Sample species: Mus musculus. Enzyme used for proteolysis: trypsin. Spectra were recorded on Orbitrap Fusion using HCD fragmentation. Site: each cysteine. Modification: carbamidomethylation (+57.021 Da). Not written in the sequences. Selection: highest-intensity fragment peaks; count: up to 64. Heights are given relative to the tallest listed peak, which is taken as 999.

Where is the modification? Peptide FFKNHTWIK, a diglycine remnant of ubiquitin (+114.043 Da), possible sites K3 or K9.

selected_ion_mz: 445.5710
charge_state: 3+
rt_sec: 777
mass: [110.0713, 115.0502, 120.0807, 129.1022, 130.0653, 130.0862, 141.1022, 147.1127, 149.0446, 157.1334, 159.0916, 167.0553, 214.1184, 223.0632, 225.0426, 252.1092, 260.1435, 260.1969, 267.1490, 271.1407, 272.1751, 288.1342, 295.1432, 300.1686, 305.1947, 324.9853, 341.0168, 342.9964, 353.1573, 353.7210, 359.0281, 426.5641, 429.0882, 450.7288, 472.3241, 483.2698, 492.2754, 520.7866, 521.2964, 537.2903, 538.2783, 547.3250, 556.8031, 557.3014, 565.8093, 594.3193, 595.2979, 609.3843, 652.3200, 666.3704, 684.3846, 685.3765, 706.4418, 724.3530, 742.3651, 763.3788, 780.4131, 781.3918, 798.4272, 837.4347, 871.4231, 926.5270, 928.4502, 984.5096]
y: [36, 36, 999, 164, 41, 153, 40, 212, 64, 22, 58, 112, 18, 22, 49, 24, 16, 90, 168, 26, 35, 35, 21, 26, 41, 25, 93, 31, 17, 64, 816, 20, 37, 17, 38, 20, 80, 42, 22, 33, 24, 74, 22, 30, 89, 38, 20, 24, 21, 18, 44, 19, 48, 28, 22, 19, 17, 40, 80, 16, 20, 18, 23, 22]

y1 at 147.1127, y2 at 260.1969 and y4 at 547.3250 can be explained by K3 but not by K9. K3 is the site: FFK[GG]NHTWIK.

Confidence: almost certain
Labelled peaks:
- 110.07: Imm-H
- 120.08: Imm-F
- 129.10: y1-H2O
- 130.09: y1-NH3
- 147.11: y1
- 159.09: Imm-W
- 252.11: int. NH
- 260.14: b3-H2O(2+)
- 260.20: y2
- 267.15: a2
- 272.18: int. WI-CO
- 288.13: int. TW
- 295.14: b2
- 300.17: int. WI
- 353.16: int. NHT
- 520.79: y7(2+)
- 538.28: int. HTWI
- 547.33: y4
- 594.32: y8(2+)
- 595.30: int. K[GG]NHT
- 666.37: y5-H2O
- 684.38: y5
- 780.41: y6-H2O
- 781.39: y6-NH3
- 798.43: y6
- 871.42: b6-H2O